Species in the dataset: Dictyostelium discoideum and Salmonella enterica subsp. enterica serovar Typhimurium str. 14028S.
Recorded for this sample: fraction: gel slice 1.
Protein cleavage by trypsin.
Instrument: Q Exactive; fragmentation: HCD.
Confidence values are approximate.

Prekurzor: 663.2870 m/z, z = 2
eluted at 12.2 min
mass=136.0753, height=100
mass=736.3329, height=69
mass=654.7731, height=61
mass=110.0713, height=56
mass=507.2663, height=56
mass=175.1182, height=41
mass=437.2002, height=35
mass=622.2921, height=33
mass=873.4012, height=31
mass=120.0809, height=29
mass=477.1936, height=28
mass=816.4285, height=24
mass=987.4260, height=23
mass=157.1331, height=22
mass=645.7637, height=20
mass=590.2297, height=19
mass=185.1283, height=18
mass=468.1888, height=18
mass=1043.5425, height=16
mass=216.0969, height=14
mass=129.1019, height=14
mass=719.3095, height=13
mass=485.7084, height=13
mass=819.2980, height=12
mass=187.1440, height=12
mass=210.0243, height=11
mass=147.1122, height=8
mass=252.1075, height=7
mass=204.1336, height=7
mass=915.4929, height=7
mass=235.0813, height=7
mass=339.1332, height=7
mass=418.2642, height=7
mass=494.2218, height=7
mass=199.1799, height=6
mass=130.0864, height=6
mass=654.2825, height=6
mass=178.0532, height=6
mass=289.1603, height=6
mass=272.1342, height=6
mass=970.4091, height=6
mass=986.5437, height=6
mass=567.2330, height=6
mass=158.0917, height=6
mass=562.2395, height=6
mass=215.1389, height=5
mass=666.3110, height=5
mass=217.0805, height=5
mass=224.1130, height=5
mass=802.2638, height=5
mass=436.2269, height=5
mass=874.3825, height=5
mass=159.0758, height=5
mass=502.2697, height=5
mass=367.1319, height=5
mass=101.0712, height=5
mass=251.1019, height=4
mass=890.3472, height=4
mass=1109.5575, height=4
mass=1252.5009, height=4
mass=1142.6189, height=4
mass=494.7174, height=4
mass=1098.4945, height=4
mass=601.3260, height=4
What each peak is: 110.0713 = imm H; 120.0809 = imm F; 136.0753 = imm Y; 158.0917 = y1-NH3; 175.1182 = y1; 224.1130 = internal NH-CO; 252.1075 = internal NH; 272.1342 = y2-NH3; 289.1603 = y2; 339.1332 = b2; 367.1319 = internal HND; 436.2269 = y3; 437.2002 = y7++; 485.7084 = y8-NH3++; 494.2218 = y8++; 507.2663 = y4; 562.2395 = a4; 590.2297 = b4; 622.2921 = y5; 654.2825 = parent-H2O++; 654.7731 = parent-NH3++; 719.3095 = y6-NH3; 736.3329 = y6; 819.2980 = b6; 873.4012 = y7; 890.3472 = b7; 970.4091 = y8-NH3; 987.4260 = y8
Candidates, best first:
1. [Formyl]-FYNHNDAFNR | 0.85
2. another sequence or form | 0.15
PTMs: formylation on the N-terminus; Molecular formula: C59H76N18O18; Monoisotopic mass: 1324.5585 Da; Precursor mass error: +0.7 ppm; Matched intensity: 67%; Backbone bonds with an ion: 8 of 9; Order not shown by the fragments: F1-Y2